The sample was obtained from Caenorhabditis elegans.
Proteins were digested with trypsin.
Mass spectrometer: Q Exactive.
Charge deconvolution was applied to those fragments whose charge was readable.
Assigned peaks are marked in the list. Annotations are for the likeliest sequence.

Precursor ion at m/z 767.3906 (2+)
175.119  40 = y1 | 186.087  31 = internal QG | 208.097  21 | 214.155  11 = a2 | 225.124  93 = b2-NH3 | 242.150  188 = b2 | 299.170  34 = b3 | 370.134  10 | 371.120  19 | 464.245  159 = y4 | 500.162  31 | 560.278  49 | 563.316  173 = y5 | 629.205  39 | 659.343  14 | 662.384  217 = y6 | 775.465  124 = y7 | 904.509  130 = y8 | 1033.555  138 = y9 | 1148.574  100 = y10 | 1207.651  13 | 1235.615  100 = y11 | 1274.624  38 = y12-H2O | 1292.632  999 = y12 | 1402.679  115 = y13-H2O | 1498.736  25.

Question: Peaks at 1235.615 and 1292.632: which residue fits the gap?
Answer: The interval measures 57.017 and matches glycine (G), residue mass 57.021.

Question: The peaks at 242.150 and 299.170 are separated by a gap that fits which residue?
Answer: Observed 57.020, residue mass 57.021, matched to glycine (G).

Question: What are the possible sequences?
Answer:
1) IQGSDEEIVVSTTR (confidence 99%)